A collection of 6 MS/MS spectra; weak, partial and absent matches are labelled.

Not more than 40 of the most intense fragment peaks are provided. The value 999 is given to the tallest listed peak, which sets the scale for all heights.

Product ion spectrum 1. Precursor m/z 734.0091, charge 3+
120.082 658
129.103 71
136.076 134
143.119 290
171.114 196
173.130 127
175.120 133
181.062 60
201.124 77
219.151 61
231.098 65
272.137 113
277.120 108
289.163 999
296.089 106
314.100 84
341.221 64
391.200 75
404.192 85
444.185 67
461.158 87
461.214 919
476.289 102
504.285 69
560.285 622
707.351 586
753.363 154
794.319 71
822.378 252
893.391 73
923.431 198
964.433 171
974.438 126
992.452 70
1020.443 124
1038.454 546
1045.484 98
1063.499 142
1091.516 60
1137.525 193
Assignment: GILGYTEDDVVS(+27.99)TDFVGDNR, probable, 90%
Residues whose order the peaks leave open: G1-I2, L3-G4, T6-D9
Peak identities: immonium F (120.082); immonium Y (136.076); a2 (143.119); b2 (171.114); y1 (175.120); internal TE (231.098); y2-17 (272.137); y2 (289.163); b4 (341.221); y3 (404.192); y4-17 (444.185); internal TEDD (461.158); y4 (461.214); a5 (476.289); b5 (504.285); y5 (560.285); y6 (707.351); y7 (822.378); y8 (923.431); b9 (964.433); y9-18 (1020.443); y9 (1038.454); b10-18 (1045.484); b10 (1063.499); y10 (1137.525)

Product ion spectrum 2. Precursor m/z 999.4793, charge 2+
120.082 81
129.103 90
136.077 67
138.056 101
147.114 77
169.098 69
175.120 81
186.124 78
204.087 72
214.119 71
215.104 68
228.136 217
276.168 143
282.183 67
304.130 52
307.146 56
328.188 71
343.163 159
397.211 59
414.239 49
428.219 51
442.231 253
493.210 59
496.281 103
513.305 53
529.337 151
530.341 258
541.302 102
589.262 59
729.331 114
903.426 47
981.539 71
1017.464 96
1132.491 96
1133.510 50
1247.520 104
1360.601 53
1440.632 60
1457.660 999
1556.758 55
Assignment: VDLNVPLDDNSNITD(-18.01)DTR, unlikely, 30% or VDLNVPLDDNSNITDD(-18.01)TR, unlikely, 30% or VDLNVPLDDNSNIT(-18.01)DDTR, unlikely, 20% or another sequence or form, unlikely, 20%
Peak identities for the first candidate: y1 (175.120); internal NV-28 (186.124); internal NV (214.119); b2 (215.104); internal LN (228.136); y2 (276.168); b3 (328.188); internal DLN (343.163); a4 (414.239); b4 (442.231); a5 (513.305); b5 (541.302); y5 (589.262); y13(2+) (729.331); y8 (903.426); y9 (1017.464); y10 (1132.491); y11 (1247.520); y12 (1360.601); y13-17 (1440.632); y13 (1457.660)

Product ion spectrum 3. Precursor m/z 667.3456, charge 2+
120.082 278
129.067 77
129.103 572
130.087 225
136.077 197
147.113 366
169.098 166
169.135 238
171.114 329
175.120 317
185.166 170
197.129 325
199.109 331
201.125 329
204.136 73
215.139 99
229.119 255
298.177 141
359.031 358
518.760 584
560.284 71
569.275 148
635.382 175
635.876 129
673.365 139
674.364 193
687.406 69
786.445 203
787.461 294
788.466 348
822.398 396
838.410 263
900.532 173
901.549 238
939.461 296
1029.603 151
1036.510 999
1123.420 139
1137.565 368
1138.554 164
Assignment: VPTPTNS(+27.99)YTGIR, unlikely, 30% or VPTPTNSYT(+27.99)GIR, unlikely, 5% or another sequence or form, likely, 65%
Peak identities for the first candidate: immonium Y (136.077); a2 (169.135); y1 (175.120); b2 (197.129); b3 (298.177); y9(2+) (518.760); y10-18(2+) (560.284); y10(2+) (569.275); y7 (838.410); y8 (939.461); y9 (1036.510); y10 (1137.565)

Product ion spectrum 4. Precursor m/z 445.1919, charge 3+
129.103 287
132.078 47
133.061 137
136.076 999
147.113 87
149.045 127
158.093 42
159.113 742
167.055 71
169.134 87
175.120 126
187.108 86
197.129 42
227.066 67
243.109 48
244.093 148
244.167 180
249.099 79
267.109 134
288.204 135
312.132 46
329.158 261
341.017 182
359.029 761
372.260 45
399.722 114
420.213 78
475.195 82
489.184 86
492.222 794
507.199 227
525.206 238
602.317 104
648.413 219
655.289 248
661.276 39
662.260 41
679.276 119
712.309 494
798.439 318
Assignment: EHGNSPGYYD(-18.01)GR, probable, 85% or another sequence or form, unlikely, 15%
Organism: Arabidopsis thaliana; Residues whose order the peaks leave open: E1-H2, G3-S5, D10-G11
Peak identities: immonium Y (136.076); y1-17 (158.093); y1 (175.120); b2-18 (249.099); b2 (267.109); y3-17 (312.132); y3 (329.158); y4-17 (475.195); y4 (492.222); b5-18 (507.199); b5 (525.206); y5 (655.289); b7-18 (661.276); b7-17 (662.260); b7 (679.276); y6 (712.309)

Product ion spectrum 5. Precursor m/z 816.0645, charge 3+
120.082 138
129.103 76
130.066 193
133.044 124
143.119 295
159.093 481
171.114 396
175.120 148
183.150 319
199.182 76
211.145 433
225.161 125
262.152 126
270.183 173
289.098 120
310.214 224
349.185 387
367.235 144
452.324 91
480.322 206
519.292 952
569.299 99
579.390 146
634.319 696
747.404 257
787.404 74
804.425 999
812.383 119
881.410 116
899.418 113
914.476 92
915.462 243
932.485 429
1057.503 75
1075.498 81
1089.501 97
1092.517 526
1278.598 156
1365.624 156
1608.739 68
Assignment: GLVPLVGSN(+0.98)NESWC(+57.02)QGLDGLSSR, possible, 60% or GLVPLVGSNN(+0.98)ESWC(+57.02)QGLDGLSSR, unlikely, 35%
Peak identities for the first candidate: immonium C(cam) (133.044); a2 (143.119); immonium W (159.093); b2 (171.114); y1 (175.120); internal PL-28 (183.150); internal PL (211.145); y2 (262.152); b3 (270.183); internal C(+57.02)Q (289.098); internal LVP (310.214); y3 (349.185); b4 (367.235); a5 (452.324); b5 (480.322); y5 (519.292); internal PLVGSN(+0.98) (569.299); b6 (579.390); y6 (634.319); y7 (747.404); y8-17 (787.404); y8 (804.425); y9-18 (914.476); y9-17 (915.462); y9 (932.485); y10-17 (1075.498); y10 (1092.517); y11 (1278.598); y12 (1365.624)

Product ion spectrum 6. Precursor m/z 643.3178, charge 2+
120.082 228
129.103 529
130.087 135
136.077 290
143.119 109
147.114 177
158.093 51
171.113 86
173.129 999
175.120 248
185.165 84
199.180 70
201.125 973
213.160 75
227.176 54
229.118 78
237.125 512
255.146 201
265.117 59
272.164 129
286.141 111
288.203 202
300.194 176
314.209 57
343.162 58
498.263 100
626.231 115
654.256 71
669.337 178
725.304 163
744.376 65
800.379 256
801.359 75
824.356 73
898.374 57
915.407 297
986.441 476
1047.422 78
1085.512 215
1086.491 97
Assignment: SLVADMGNHVS(+27.99)K, probable, 85% or another sequence or form, unlikely, 15%
Residues whose order the peaks leave open: S1-L2, G7-S11
Peak identities: y1-18 (129.103); y1-17 (130.087); internal VA-28 (143.119); y1 (147.114); internal VA (171.113); a2 (173.129); internal LV-28 (185.165); b2 (201.125); internal LV (213.160); internal VAD (286.141); b3 (300.194); y6 (669.337); y7 (800.379); y8-17 (898.374); y8 (915.407); y9 (986.441); y10 (1085.512)

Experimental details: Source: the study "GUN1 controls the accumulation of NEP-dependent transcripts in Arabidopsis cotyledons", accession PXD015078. Sample source (organism): Arabidopsis thaliana. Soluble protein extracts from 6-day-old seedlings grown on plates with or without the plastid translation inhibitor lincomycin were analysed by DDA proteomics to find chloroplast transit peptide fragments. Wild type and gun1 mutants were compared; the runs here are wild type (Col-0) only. Peptides were produced with trypsin as the protease. The experiment used Q Exactive as its mass spectrometer.